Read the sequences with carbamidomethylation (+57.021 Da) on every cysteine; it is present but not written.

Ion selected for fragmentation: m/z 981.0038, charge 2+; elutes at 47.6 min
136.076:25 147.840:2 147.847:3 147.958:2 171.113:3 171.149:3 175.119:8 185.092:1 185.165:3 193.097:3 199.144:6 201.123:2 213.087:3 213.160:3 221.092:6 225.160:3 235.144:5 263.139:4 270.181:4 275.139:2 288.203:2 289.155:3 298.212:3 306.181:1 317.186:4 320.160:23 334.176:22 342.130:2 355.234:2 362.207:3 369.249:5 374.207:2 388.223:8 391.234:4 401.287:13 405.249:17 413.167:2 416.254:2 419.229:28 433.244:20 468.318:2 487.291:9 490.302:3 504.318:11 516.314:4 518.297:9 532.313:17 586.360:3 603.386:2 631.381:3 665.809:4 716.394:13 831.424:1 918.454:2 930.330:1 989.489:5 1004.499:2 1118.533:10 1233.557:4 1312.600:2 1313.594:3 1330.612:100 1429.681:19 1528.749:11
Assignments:
imm. Y: 136.08
b2: 171.11
internal VV-CO: 171.15
y1: 175.12
internal PD-CO: 185.09
internal GY-CO: 193.10
internal VV: 199.14
internal PD: 213.09
internal GY: 221.09
internal YV-CO: 235.14
internal YV: 263.14
y2: 288.20
internal VVV: 298.21
a3: 306.18
internal GYV: 320.16
b3: 334.18
internal PDE: 342.13
internal YVV: 362.21
y3: 401.29
a4: 405.25
internal PDEA: 413.17
internal GYVV: 419.23
b4: 433.24
a5: 504.32
y4: 516.31
b5: 532.31
a6: 603.39
b6: 631.38
y12++: 665.81
y6: 716.39
y7: 831.42
y8: 918.45
y9: 989.49
y10: 1118.53
y11: 1233.56
y12-H2O: 1312.60
y12-NH3: 1313.59
y12: 1330.61
y13: 1429.68
y14: 1528.75
Best match: IGYVVVPDEASDAEDLIR [99%]
Formula: C86H137N21O31; Calculated monoisotopic mass: 1959.9789 Da; Precursor mass error: +7.2 ppm; Bonds covered: 15 of 17; Protein match: Aminotransferase (aspC_2, C7G5F8); Taxon: Roseburia intestinalis

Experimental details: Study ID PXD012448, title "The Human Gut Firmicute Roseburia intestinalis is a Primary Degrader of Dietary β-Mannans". Sample species: Roseburia intestinalis L1-82. Experimental condition: strain: L1-82; genome: PRJNA30005; medium: YCFA with 0.5% glucose; time: mid-exponential phase. Protease for the digest: trypsin. MS instrument: Q Exactive | fragmentation: HCD.